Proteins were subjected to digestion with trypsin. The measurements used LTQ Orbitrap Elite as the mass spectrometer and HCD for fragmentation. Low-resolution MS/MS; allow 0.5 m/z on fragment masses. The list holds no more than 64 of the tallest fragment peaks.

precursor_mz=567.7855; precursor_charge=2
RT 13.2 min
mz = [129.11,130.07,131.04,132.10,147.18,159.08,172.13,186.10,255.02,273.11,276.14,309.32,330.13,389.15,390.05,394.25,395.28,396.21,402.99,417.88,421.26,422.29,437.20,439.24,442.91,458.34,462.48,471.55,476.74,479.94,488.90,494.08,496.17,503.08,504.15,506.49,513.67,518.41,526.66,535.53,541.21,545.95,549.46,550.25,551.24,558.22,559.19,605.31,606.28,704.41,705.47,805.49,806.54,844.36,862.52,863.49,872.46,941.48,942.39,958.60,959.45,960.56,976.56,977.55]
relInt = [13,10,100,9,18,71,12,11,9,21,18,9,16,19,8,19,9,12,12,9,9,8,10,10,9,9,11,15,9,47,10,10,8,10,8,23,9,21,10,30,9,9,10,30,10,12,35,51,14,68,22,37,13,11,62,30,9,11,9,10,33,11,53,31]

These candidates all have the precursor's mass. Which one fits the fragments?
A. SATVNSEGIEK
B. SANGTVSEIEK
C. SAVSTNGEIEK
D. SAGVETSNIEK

Select B (SANGTVSEIEK).

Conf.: secure
Matched peaks: [(147.18, "y1"), (276.14, "y2"), (389.15, "y3"), (518.41, "y4"), (605.31, "y5"), (704.41, "y6"), (805.49, "y7"), (862.52, "y8"), (976.56, "y9"), (488.90, "y9++"), (159.08, "b2"), (273.11, "b3"), (330.13, "b4"), (129.11, "y1-H2O"), (959.45, "y9-NH3"), (255.02, "b3-H2O"), (131.04, "a2"), (559.19, "prec-H2O++"), (606.28, "y5 13C"), (705.47, "y6 13C"), (806.54, "y7 13C"), (863.49, "y8 13C"), (960.56, "y9-NH3 13C"), (977.55, "y9 13C")]